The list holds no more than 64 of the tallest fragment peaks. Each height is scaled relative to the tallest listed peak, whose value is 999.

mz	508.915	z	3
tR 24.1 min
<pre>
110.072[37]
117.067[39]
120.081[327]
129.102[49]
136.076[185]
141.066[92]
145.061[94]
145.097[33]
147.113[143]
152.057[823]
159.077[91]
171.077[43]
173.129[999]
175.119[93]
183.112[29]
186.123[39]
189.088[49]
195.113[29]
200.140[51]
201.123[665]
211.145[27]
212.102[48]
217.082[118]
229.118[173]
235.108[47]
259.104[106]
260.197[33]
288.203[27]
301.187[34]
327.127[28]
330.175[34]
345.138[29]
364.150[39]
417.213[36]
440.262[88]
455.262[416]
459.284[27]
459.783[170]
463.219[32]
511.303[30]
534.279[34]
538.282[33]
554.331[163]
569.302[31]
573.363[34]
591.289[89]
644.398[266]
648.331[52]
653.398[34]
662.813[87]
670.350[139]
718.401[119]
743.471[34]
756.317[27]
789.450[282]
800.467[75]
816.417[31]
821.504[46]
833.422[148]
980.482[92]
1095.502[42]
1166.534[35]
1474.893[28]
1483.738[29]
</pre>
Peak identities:
| m/z | ion |
|---|---|
| 147.113 | y1 |
| 440.262 | y4 |
| 569.302 | y5 |
| 670.350 | y6 |
| 833.422 | y7 |
| 417.213 | y7^2 |
| 980.482 | y8 |
| 1095.502 | y9 |
| 1166.534 | y10 |
| 662.813 | y12^2 |
| 201.123 | b2 |
| 129.102 | y1-H2O |
| 183.112 | b2-H2O |
| 173.129 | a2 |
| 141.066 | int GT-H2O |
| 159.077 | int GT |
| 345.138 | int GTAD |
| 110.072 | imm H |
| 120.081 | imm F |
| 136.076 | imm Y |
Peptide call: SLGTADFYTEHGVK 99%
Matched intensity: 45%; Cleavages seen: 9 of 13; Source protein: Multifunctional protein CAD (CAD, P27708); Organism: Homo sapiens; Precursor neutral mass: 1523.723 Da

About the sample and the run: Source species: Homo sapiens. The sample: run type: fraction series; strain: Hep3B; material: cells; health: hepatocellular carcinoma; method: Q Exactive, data-dependent LC-MS/MS; fraction: fraction 1. MS2 fragmentation method: HCD.